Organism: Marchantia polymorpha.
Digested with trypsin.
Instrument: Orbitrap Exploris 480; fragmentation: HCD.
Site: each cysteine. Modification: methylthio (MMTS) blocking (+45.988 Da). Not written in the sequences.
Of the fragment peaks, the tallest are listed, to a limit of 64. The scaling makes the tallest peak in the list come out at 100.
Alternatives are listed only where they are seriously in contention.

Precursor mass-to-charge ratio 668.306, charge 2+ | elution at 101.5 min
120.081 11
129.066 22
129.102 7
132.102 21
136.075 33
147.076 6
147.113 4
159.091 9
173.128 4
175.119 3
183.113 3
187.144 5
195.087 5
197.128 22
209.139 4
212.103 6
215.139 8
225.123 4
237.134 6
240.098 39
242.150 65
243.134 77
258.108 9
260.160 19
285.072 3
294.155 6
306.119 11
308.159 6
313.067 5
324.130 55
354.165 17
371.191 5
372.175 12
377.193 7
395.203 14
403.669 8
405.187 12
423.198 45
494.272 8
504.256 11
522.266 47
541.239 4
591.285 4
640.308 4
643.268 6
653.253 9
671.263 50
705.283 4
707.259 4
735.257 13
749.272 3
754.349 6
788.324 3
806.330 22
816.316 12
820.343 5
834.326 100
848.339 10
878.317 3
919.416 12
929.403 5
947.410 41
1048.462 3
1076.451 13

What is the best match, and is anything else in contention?
EGHVVCYLEQL (prob. 0.99)

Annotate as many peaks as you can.
132.10 is y1 | 260.16 is y2 | 324.13 is b3 | 423.20 is b4 | 522.27 is b5 | 671.26 is b6 | 834.33 is b7 | 947.41 is b8 | 1076.45 is b9 | 242.15 is y2-H2O | 243.13 is y2-NH3 | 371.19 is y3-H2O | 372.18 is y3-NH3 | 306.12 is b3-H2O | 405.19 is b4-H2O | 504.26 is b5-H2O | 653.25 is b6-H2O | 816.32 is b7-H2O | 929.40 is b8-H2O | 395.20 is a4 | 494.27 is a5 | 643.27 is a6 | 806.33 is a7 | 919.42 is a8 | 1048.46 is a9 | 195.09 is GH internal | 209.14 is HV-CO internal | 237.13 is HV internal | 240.10 is EQ-H2O internal | 258.11 is EQ internal | 285.07 is CY-CO internal | 294.16 is GHV internal | 313.07 is CY internal | 136.08 is imm Y

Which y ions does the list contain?
y1 and y2.